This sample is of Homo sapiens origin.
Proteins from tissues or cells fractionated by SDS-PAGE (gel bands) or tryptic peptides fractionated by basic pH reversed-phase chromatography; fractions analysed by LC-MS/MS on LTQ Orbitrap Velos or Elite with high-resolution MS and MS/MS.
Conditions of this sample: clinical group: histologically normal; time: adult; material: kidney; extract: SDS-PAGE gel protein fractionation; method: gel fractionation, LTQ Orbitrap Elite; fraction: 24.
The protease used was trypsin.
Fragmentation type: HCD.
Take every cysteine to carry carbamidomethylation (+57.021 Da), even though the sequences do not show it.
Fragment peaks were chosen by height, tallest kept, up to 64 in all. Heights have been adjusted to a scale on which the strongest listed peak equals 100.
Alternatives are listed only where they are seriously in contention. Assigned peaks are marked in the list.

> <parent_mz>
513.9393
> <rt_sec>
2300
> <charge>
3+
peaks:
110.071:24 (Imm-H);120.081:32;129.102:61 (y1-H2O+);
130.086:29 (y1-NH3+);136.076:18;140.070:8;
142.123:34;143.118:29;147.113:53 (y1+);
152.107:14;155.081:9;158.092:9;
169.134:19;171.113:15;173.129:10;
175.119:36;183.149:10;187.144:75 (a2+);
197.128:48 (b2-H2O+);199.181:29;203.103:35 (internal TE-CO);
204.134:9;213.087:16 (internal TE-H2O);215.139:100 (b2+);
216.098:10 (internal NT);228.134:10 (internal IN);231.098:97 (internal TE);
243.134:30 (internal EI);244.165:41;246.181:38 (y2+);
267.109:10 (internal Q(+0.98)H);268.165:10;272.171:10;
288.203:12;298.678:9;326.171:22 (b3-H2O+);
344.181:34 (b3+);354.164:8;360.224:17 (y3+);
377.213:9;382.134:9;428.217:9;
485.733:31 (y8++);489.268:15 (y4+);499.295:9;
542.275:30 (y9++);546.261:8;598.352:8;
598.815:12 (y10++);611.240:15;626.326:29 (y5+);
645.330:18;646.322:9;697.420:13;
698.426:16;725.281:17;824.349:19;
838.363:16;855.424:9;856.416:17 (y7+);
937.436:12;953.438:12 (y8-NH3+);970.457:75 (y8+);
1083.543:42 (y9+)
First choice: LTEIINTQ(+0.98)HENVK (tentative); else LTEIIN(+0.98)TQHENVK (tentative)
Protein: Glycerol-3-phosphate dehydrogenase [NAD(+)], cytoplasmic (GPD1, P21695)
Precursor neutral mass: 1538.796 Da